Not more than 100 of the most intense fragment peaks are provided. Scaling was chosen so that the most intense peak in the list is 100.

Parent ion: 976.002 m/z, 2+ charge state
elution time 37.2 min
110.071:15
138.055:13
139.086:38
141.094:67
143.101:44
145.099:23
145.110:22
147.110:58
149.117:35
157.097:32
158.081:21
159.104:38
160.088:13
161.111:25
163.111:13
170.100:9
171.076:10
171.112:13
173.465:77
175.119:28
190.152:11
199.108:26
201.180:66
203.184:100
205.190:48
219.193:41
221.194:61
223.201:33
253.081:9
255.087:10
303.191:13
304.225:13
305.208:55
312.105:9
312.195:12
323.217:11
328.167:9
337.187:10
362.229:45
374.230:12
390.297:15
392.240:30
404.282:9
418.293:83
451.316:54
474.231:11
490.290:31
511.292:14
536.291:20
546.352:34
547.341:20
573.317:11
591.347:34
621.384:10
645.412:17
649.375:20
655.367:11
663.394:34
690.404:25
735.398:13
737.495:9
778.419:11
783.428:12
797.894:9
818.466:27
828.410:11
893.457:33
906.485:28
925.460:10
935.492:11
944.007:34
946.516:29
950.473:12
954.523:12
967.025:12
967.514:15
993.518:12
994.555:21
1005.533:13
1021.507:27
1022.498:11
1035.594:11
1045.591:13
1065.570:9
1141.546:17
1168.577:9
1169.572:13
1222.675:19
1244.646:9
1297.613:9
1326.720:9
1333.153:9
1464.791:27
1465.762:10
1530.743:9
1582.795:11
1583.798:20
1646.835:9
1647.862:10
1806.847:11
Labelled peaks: 392.240 b1, 451.316 y1, 536.291 b3, 621.384 a4, 649.375 b4, 655.367 y3, 778.419 b5, 783.428 y4, 893.457 b6, 944.007 precursor-CH4SO++, 950.473 b7, 994.555 y7-CH4SO, 1021.507 b8, 1168.577 b9, 1169.572 b9 13C
Putative peptide: [+304.2054]-SSGIEN[+0.9840]GAFQGM[+15.9949]K[+304.2054] (90%)
Modifications: an iTRAQ 8-plex tag on the N-terminus, deamidation on N6, oxidation on M12 and an iTRAQ 8-plex tag on K13
Monoisotopic mass: 1949.9978 Da
Backbone bonds with an ion: 10 of 12
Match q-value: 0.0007
Observed mass: 1949.989 Da
Order taken from the database: S2-G3, G11-M12

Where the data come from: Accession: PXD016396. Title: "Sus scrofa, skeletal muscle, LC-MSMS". The sample was prepared from Sus scrofa domesticus. Recorded for this sample: run type: fraction series; strain: Duroc x Landrace x Large White crossbred; material: longissimus dorsi skeletal muscle; multiplexed diets: control (1.31% lysine), lysine deficiency (0.83% lysine), lysine rescue, pooled reference; fraction: 10. For digestion, trypsin was used. Peptides were fragmented with HCD and the spectra were recorded on Orbitrap Fusion.